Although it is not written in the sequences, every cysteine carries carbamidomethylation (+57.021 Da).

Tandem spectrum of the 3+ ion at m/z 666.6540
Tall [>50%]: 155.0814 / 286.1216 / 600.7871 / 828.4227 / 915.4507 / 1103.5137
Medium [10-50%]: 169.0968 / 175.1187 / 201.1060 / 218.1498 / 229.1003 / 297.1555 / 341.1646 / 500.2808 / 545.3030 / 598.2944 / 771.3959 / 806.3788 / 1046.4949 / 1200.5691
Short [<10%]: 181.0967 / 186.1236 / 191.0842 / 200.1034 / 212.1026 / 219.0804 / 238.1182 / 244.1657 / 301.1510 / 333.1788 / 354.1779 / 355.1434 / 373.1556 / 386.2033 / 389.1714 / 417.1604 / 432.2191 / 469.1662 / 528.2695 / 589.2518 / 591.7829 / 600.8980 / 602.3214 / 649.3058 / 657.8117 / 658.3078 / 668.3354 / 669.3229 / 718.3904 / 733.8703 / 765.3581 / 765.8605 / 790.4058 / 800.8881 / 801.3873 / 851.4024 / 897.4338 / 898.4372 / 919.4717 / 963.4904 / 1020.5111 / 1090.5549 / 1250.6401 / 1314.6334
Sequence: PAQTASGAFM[Oxidation]TLHAHQDAK (99%)
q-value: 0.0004 | Taxon: Cupriavidus metallidurans | Residues whose order the peaks leave open: P1-A2, S6-A8, F9-M10, H15-Q16, A18-K19
Fragment matches: 218.1498 -> y2; 333.1788 -> y3; 598.2944 -> y5; 669.3229 -> y6; 806.3788 -> y7; 919.4717 -> y8; 1020.5111 -> y9; 1314.6334 -> y11; 657.8117 -> y11++; 765.3581 -> y14++; 800.8881 -> y15++; 851.4024 -> y16++; 915.4507 -> y17++; 169.0968 -> b2; 297.1555 -> b3; 649.3058 -> y11-NH3++; 301.1510 -> int(AQT); 658.3078 -> y11++ isotope; 765.8605 -> y14++ isotope; 801.3873 -> y15++ isotope

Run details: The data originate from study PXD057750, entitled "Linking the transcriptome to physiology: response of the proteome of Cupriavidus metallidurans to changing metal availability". organism=Cupriavidus metallidurans CH34. Cupriavidus metallidurans CH34 and its plasmid-free derivative AE104 were challenged with a toxic metal mix or starved of metals with EDTA and compared with untreated controls. Label-free bottom-up proteomics measured the proteome changes after 3 hours (1.5 cell duplications), in soluble and membrane fractions. Conditions of this sample: medium: Tris-buffered mineral salt medium with sodium gluconate. Enzyme used for proteolysis: trypsin. Acquired on Orbitrap Exploris 480 with HCD.